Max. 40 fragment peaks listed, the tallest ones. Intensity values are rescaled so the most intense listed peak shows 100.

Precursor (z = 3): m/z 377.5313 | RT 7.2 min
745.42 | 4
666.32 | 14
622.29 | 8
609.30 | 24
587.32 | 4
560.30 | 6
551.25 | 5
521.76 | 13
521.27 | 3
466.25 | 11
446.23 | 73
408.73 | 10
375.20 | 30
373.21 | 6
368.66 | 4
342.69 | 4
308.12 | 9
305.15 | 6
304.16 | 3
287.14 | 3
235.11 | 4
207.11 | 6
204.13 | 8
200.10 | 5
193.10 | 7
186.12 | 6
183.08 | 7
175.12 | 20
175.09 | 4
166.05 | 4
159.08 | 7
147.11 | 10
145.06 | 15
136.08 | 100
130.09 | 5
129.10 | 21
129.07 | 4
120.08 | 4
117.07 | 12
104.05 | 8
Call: AQDAGKDLQGK
Est. probability: 99%
Close rivals: none in contention
Modifications: none | Precursor mass error: -0.6 ppm | Explained intensity: 24% | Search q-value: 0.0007
Peak assignments:
745.42 | 4 (y7)
666.32 | 14 (unknown)
622.29 | 8 (unknown)
609.30 | 24 (unknown)
587.32 | 4 (unknown)
560.30 | 6 (y5)
551.25 | 5 (unknown)
521.76 | 13 (y10-17^2)
521.27 | 3 (y10-18^2)
466.25 | 11 (y9^2)
446.23 | 73 (unknown)
408.73 | 10 (y8^2)
375.20 | 30 (unknown)
373.21 | 6 (y7^2)
368.66 | 4 (unknown)
342.69 | 4 (unknown)
308.12 | 9 (unknown)
305.15 | 6 (unknown)
304.16 | 3 (unknown)
287.14 | 3 (a3)
235.11 | 4 (unknown)
207.11 | 6 (unknown)
204.13 | 8 (y2)
200.10 | 5 (b2)
193.10 | 7 (unknown)
186.12 | 6 (y2-18)
183.08 | 7 (b2-17)
175.12 | 20 (unknown)
175.09 | 4 (unknown)
166.05 | 4 (unknown)
159.08 | 7 (unknown)
147.11 | 10 (y1)
145.06 | 15 (unknown)
136.08 | 100 (unknown)
130.09 | 5 (y1-17)
129.10 | 21 (y1-18)
129.07 | 4 (unknown)
120.08 | 4 (unknown)
117.07 | 12 (unknown)
104.05 | 8 (unknown)
Likely also present: SGYAAER, charge 2, m/z 377.18; its peaks: 145.06 = b2; 175.12 = y1; 304.16 = y2; 308.12 = b3; 375.20 = y3; 446.23 = y4; 609.30 = y5; 666.32 = y6

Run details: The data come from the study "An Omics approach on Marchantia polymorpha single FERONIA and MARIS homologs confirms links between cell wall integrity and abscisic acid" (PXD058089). The sample analysed here came from Marchantia polymorpha. The sample: run type: fraction series; material: thallus with rhizoids; pooled conditions: Tak-1, Tak-2, Mpfer-1, Mpmri-1; extract: strong cation exchange fractionation; fraction: SCX fraction 5. Cleavage enzyme: trypsin. The instrument in this experiment was Q Exactive Plus; ions were fragmented by HCD.